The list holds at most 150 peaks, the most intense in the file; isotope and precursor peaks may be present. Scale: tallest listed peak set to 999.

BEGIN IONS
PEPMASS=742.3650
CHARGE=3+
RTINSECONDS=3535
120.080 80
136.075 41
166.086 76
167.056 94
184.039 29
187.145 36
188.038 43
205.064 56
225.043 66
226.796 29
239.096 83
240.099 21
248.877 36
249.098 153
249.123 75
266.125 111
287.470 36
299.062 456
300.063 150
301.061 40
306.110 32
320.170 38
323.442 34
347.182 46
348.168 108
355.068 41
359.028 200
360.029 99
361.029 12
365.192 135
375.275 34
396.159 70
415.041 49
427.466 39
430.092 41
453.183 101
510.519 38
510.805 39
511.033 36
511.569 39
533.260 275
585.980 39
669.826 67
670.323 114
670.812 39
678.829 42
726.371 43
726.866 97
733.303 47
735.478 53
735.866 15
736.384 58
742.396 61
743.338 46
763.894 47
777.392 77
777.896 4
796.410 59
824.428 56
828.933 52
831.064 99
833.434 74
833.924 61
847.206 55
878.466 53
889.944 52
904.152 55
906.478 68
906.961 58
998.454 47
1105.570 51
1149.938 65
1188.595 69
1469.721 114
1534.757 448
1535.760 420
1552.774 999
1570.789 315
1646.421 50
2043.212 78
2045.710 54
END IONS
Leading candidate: QHVPTLHPTSEELTIAGM[+15.9949]TF, probability 90%
Mods: oxidation on M18 | Formula: C98H153N25O32S | Error: -4.6 ppm | Intensity explained: 42% | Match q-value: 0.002 | Precursor neutral mass: 2224.073 Da
Ions assigned:
120.08	immonium F
166.09	y1
205.06	int GM[+15.9949]
249.10	b2-NH3
249.12	y2-H2O
266.13	b2
306.11	int GM[+15.9949]T
347.18	b3-H2O
348.17	b3-NH3
365.19	b3
396.16	y3-H2O
453.18	y4-H2O
669.83	b12-H2O(2+)
670.32	b12-NH3(2+)
678.83	b12(2+)
726.37	b13-H2O(2+)
726.87	b13-NH3(2+)
777.39	b14-NH3(2+)
777.90	b14-NH3(2+) 13C
796.41	b7-NH3
833.43	b15-H2O(2+)
833.92	b15-NH3(2+)
906.48	b17(2+)
1469.72	b13
1552.77	b14-H2O
1570.79	b14

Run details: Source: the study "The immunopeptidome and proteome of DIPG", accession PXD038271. The specimen is from Homo sapiens. Note that the peptides were measured with no protease digestion.